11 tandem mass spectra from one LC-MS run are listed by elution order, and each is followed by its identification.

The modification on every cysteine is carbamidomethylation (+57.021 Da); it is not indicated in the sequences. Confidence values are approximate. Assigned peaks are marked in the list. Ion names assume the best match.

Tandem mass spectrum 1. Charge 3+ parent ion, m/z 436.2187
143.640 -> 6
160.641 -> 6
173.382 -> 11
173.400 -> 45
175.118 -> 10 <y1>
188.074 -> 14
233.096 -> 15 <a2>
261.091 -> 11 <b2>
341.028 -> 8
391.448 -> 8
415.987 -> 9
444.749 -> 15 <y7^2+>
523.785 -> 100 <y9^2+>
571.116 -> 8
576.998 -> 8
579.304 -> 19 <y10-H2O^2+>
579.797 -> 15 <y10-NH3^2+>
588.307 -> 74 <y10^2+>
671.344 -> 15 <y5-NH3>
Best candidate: MEGTSIEEVRR (good, 90%)
Formula: C52H91N17O20S
Calculated mass: 1305.6347 Da
Precursor mass error: -0.3 ppm
Matched intensity: 69%

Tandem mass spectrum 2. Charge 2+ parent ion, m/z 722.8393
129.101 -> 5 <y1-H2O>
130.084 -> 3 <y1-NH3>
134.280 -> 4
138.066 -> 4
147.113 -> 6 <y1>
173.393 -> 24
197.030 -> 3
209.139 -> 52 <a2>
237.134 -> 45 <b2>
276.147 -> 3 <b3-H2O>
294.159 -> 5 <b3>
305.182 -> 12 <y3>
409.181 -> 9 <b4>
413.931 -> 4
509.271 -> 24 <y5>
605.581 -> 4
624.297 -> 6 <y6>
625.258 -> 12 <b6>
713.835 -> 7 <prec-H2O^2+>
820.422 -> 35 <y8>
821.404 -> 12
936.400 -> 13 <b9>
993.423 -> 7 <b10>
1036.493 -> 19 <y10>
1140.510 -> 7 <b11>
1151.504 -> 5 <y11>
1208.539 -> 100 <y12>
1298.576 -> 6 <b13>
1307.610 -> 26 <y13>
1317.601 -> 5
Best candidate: HVGDSEPVDGFSAK (firm, 99%)
Formula: C62H93N17O23
Calculated mass: 1443.6630 Da
Precursor mass error: +0.7 ppm
Matched intensity: 87%

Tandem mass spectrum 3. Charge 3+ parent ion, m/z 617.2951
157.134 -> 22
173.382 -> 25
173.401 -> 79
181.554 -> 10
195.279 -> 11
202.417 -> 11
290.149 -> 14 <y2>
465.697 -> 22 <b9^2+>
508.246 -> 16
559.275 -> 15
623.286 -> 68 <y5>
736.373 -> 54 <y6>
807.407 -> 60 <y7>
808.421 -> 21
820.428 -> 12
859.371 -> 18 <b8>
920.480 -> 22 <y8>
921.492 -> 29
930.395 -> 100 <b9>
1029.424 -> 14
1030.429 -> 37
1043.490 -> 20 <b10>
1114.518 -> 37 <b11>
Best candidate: ADRENSEGAIALSM(+15.99)VDR (good, 90%)
Formula: C73H124N24O30S
Calculated mass: 1848.8636 Da
Precursor mass error: -0.1 ppm
Matched intensity: 58%

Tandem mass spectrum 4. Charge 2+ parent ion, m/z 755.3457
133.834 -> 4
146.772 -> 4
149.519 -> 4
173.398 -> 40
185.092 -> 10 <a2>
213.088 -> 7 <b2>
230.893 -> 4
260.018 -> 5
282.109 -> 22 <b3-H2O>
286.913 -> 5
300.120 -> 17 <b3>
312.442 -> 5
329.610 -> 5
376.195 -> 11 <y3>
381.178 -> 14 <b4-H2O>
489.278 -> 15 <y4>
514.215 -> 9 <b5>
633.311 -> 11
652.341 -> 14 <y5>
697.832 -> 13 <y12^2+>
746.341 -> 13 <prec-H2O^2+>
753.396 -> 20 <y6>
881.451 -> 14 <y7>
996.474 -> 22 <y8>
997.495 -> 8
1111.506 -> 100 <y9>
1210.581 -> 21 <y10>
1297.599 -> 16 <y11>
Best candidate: DPSVDDQTYLNSR (firm, 99%)
Formula: C62H96N18O26
Calculated mass: 1508.6743 Da
Precursor mass error: +1.7 ppm
Matched intensity: 78%

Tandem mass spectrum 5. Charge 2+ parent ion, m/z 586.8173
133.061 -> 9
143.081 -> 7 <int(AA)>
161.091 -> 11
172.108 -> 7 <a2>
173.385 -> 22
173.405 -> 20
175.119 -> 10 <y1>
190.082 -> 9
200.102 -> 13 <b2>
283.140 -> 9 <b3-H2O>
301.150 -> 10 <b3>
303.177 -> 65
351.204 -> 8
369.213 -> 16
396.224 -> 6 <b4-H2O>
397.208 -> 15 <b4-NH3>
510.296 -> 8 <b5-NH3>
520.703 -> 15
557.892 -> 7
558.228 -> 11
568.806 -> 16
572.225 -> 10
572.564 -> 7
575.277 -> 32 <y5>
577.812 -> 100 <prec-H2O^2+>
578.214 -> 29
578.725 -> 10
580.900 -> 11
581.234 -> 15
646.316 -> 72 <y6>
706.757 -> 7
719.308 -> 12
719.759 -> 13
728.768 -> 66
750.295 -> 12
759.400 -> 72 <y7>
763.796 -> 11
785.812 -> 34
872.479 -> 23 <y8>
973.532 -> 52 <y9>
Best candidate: QATILAAEAER (firm, 99%)
Formula: C49H85N15O18
Calculated mass: 1171.6197 Da
Precursor mass error: +0.3 ppm
Matched intensity: 50%

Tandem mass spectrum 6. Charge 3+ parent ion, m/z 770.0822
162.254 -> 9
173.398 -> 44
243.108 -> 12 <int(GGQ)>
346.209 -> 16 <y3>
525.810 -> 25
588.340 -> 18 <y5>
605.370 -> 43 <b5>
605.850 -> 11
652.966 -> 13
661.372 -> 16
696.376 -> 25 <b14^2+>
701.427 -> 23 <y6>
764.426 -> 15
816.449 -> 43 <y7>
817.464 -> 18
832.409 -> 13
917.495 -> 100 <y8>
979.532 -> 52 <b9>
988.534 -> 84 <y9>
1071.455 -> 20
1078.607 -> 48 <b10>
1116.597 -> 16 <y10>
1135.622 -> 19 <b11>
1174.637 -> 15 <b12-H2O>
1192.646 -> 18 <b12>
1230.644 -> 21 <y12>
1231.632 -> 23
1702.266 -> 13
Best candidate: ILLHQPYGGVGGQATDIELQAK (firm, 99%)
Formula: C103H166N28O32
Calculated mass: 2307.2223 Da
Precursor mass error: +1.1 ppm
Matched intensity: 72%

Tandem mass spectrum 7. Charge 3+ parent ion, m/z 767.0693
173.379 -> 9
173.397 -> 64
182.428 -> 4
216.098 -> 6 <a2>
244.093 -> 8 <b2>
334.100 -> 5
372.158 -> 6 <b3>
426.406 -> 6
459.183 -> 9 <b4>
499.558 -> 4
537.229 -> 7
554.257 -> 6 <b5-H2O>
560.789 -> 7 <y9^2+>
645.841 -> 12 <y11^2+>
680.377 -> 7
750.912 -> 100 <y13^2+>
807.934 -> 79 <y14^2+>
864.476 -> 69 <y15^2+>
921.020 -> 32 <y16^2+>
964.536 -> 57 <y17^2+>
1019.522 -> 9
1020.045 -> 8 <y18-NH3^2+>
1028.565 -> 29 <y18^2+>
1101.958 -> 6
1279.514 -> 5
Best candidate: NEQSLLNPIGINCIRPFGTR (good, 90%)
Formula: C99H163N31O30S
Calculated mass: 2298.1903 Da
Precursor mass error: -1.8 ppm
Matched intensity: 77%

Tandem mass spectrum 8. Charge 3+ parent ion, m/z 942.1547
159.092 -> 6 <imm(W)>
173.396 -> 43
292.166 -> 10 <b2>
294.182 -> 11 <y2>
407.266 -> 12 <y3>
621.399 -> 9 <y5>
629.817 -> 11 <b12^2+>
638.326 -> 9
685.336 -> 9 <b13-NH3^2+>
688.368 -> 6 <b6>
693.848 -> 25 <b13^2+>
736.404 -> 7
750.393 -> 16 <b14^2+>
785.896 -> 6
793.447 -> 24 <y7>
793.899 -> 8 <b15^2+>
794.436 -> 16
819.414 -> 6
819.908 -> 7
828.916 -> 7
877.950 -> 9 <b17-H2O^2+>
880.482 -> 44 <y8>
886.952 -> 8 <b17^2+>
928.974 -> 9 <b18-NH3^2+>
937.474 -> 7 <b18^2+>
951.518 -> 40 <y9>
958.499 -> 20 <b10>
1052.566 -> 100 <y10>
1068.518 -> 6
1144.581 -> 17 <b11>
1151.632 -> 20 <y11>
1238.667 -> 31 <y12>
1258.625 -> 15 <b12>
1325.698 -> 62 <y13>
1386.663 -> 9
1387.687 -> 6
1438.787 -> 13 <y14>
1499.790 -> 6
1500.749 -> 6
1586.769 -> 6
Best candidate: KYPALDGGGVWNQLSSVTASGDTIIFK (firm, 99%)
Formula: C128H198N32O40
Calculated mass: 2823.4443 Da
Precursor mass error: -0.7 ppm
Matched intensity: 79%

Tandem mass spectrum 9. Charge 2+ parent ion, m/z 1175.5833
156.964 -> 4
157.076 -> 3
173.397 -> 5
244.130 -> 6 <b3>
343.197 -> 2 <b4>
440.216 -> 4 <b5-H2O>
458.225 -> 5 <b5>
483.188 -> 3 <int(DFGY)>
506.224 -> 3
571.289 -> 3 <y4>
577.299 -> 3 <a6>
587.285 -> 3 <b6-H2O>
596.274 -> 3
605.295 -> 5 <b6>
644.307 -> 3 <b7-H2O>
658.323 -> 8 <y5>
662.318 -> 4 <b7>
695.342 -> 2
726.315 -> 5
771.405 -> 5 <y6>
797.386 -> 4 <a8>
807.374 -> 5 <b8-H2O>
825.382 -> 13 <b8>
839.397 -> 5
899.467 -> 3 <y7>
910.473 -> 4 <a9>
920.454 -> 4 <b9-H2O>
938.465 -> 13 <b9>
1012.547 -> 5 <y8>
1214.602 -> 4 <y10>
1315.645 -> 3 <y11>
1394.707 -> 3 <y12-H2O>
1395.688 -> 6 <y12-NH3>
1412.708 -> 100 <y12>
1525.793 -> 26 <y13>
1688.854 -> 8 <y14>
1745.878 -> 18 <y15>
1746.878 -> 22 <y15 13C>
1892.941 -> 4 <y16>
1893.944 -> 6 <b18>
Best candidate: SGVVDFGYLPTSDLQLSNYFK (firm, 99%)
Formula: C109H160N24O34
Calculated mass: 2349.1529 Da
Precursor mass error: -0.4 ppm
Matched intensity: 91%

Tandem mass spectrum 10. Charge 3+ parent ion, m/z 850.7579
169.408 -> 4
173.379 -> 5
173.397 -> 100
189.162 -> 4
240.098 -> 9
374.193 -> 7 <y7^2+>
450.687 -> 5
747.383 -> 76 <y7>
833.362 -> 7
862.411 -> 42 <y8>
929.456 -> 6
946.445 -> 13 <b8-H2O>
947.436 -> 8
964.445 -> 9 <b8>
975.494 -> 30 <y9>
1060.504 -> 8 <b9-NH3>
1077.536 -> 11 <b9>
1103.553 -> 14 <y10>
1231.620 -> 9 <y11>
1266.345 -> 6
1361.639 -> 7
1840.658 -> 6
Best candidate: MNFEELSLLIEQQLDPSSMVAR (good, 90%)
Formula: C110H180N28O37S2
Calculated mass: 2549.2506 Da
Precursor mass error: +0.5 ppm
Matched intensity: 57%

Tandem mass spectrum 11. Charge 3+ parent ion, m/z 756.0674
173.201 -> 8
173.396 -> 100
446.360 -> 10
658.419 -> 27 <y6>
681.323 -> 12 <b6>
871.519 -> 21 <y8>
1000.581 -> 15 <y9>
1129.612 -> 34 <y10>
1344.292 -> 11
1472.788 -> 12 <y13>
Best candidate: YAIADFLETLEENVDGLLLK (good, 90%)
Formula: C104H164N22O34
Calculated mass: 2265.1780 Da
Precursor mass error: +1.0 ppm
Matched intensity: 48%

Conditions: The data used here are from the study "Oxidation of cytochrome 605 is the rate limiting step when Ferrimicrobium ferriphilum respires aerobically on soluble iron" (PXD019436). The sample was sourced from Ferrimicrobium acidiphilum DSM 19497. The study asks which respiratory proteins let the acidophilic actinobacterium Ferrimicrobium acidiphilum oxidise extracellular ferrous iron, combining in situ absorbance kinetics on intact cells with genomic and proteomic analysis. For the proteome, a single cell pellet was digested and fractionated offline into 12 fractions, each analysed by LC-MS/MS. Conditions of this sample: run type: fraction series; strain: DSM 19497; material: cells; fraction: basic reverse phase fraction 03. The peptides come from proteins digested with trypsin. Peptides were fragmented with HCD and the spectra were recorded on Orbitrap Fusion.